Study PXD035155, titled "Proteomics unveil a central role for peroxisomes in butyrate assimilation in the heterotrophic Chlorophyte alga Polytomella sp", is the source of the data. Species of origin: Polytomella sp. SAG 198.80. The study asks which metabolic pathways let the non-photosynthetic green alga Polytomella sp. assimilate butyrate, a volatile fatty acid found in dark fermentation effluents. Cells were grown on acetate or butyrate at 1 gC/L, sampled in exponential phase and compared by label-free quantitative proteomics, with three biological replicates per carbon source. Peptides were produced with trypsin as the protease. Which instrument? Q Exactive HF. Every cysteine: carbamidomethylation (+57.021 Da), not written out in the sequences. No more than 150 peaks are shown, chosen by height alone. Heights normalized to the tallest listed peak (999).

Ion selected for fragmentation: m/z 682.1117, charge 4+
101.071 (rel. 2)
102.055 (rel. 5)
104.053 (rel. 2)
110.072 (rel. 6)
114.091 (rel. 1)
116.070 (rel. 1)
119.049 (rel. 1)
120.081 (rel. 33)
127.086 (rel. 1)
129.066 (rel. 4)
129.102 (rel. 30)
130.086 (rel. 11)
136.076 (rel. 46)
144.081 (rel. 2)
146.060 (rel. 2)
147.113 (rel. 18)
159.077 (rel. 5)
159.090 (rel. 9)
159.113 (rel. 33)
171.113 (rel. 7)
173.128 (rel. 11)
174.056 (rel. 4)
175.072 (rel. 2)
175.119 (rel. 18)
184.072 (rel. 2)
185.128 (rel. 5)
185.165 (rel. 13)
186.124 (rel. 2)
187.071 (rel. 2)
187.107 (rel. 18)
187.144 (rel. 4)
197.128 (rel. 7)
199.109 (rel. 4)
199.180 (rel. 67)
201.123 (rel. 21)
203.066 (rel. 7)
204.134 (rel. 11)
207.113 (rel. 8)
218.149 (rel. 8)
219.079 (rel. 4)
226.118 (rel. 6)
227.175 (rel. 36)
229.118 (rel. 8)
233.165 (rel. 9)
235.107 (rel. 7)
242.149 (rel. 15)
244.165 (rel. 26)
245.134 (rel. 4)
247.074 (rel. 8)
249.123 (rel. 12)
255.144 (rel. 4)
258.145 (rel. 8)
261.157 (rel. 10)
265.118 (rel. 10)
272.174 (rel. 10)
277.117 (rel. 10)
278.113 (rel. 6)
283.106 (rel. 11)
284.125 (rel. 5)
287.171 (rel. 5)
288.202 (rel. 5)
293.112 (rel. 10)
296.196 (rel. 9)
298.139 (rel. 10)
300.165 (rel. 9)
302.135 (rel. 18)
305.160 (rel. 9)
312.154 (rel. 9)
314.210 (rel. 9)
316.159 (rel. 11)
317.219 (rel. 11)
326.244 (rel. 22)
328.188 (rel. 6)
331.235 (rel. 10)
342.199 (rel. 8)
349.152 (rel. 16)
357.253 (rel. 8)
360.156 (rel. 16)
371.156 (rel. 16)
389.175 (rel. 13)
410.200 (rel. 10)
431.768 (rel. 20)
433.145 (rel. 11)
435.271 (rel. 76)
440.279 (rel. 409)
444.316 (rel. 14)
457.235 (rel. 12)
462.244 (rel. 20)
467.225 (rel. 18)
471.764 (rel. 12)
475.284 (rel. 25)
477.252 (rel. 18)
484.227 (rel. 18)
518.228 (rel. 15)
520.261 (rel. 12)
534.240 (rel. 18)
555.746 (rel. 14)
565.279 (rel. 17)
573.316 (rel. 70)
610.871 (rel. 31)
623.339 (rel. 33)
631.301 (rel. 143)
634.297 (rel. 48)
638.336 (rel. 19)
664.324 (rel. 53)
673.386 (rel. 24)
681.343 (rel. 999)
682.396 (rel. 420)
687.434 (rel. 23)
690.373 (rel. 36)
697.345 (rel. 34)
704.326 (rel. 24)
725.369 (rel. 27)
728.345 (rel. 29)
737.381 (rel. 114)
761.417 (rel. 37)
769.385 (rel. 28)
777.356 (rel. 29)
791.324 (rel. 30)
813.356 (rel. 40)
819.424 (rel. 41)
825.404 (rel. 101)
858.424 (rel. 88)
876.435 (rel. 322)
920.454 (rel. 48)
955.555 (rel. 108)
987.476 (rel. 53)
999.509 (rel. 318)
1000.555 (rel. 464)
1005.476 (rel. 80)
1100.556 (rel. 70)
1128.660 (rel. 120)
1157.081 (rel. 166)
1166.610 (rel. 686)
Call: IISVDSLSFNYDDKKPTDVLSQLK
Confidence: fairly confident, 90%
Other candidates: none found
Chemical formula: C122H197N29O41
Calculated monoisotopic mass: 2724.4222 Da
Intensity explained: 22%
Bonds covered: 9 of 23
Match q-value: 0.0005
From protein: Uncharacterized protein (PPAR00522_LOCUS6499, A0A7S0URW2)
Neutral mass: 2724.418 Da
Residues the ladder does not order: D5-L7, S8-K14, P16-D18, V19-L20, S21-L23
Annotated peaks: y1 147.113; y4 475.284; y6 687.434; y9 1000.555; y10 1128.660; y17++ 999.509; y20++ 1157.081; b2 227.175; b3 314.210; y1-H2O 129.102; y1-NH3 130.086; b3-H2O 296.196; a2 199.180; int. SVD-H2O 284.125; int. SVD 302.135; int. DVL 328.188; int. SFN 349.152; immonium Q 101.071; immonium F 120.081; immonium Y 136.076